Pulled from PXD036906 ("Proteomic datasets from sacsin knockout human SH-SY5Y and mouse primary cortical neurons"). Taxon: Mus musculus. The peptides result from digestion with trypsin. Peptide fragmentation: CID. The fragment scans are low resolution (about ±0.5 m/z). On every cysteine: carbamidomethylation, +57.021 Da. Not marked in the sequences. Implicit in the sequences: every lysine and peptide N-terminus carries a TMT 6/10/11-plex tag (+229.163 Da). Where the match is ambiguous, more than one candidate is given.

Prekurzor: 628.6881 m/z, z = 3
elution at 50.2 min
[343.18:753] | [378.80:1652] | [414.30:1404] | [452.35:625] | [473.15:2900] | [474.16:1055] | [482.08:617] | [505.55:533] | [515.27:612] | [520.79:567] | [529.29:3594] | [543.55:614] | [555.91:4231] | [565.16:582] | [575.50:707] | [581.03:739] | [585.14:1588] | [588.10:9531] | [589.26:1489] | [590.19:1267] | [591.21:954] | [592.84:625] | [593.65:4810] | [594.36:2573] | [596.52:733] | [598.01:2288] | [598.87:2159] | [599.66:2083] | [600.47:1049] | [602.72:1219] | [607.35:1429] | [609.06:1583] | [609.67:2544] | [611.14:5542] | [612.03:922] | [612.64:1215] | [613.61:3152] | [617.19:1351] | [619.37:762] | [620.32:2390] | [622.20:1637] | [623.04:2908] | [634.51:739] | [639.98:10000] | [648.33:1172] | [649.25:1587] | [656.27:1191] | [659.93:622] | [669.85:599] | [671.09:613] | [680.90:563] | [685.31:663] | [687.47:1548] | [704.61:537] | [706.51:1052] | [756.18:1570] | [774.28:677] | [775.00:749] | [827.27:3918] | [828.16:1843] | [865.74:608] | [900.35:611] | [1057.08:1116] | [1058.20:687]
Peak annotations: 473.15 (y2), 588.10 (y3), 687.47 (y4), 774.28 (y5), 529.29 (y8(2+)), 685.31 (b5), 756.18 (b6), 827.27 (b7), 414.30 (b7(2+)), 555.91 (b10(2+)), 706.51 (b13(2+)), 639.98 (b12-H2O(2+)), 474.16 (y2+i), 589.26 (y3+i), 828.16 (b7+i)
Candidate: SSPALAAPDASVDPK
How sure: 0.99
Modified residues: only the fixed ones
Molecular formula: C77[13C]8H140N18[15N]2O27
Calculated mass: 1883.0406 Da
Precursor mass error: +1.0 ppm
Intensity explained: 41%
Bond coverage: 7 of 14
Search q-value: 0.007
Source protein: AT-rich interactive domain-containing protein 1B (Arid1b, E9Q4N7)
Neutral mass: 1883.042 Da
Stretches of unproven order: S1-L5, P8-A10, P14-K15